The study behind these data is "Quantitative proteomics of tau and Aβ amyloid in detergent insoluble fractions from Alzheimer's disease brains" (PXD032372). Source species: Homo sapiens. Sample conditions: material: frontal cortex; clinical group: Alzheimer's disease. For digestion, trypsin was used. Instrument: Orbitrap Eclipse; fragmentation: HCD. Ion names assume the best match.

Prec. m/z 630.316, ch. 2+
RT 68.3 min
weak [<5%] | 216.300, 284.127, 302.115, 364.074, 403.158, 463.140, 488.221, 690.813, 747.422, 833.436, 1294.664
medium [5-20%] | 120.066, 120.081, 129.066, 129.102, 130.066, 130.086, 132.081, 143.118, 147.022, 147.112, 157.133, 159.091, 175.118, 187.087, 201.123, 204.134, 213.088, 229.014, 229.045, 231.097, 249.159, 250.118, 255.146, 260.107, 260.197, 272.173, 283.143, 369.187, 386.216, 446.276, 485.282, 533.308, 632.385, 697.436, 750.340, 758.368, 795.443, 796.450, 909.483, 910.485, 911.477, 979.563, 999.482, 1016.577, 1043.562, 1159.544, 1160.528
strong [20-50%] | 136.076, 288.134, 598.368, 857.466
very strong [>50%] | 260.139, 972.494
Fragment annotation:
y1 175.118
y2 272.173
y3 386.216
y4 485.282
y5 598.368
y6 697.436
y7 857.466
y8 972.494
b2 288.134
b3 403.158
y2-NH3 255.146
y3-NH3 369.187
a2 260.139
int(C[+57.0215]V) 260.107
int(WD) 302.115
imm(W) 159.091
Candidates:
  TWDC[+57.0215]VLVNPR | very high
Mods: carbamidomethylation on C4
Share of listed intensity explained: 45%
Backbone bonds with an ion: 8 of 9
Protein: 85/88 kDa calcium-independent phospholipase A2 (PLA2G6, O60733)
Species: Homo sapiens
Measured neutral mass: 1258.617 Da